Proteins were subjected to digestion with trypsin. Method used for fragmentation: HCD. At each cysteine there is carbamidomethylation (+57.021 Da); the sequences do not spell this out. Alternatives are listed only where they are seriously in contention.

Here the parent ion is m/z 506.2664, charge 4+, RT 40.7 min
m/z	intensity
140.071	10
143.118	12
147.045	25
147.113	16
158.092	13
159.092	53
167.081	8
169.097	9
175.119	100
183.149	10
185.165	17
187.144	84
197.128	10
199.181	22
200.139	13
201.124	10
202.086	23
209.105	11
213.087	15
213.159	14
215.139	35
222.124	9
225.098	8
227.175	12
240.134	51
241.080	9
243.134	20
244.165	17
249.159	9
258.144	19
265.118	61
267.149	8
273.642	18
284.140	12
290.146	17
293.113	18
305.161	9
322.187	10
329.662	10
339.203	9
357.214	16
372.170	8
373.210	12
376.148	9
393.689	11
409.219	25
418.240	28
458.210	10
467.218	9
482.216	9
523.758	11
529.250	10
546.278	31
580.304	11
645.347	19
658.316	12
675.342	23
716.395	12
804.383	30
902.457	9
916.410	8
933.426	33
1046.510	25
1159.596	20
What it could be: {"YETIEKVLLEEQEKDR": "99%"}
Backbone bonds with an ion: 9 of 15
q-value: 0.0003
Observed mass: 2021.036 Da
Order taken from the database: Y1-E2, T3-V7, Q12-E13
Peaks accounted for:
ion	m/z
y1	175.119
a2	265.118
y7	933.426
y6	804.383
y3	418.240
y8	1046.510
y5	675.342
y9	1159.596
b2	293.113
y2	290.146
int(EKV)	357.214
y1-NH3	158.092
y5-NH3	658.316
y8^2+	523.758
y6-H2O^2+	393.689
y9^2+	580.304
y7-H2O^2+	458.210
y5-NH3^2+	329.662
y7^2+	467.218
int(EKV-H2O)	339.203
b3-H2O	376.148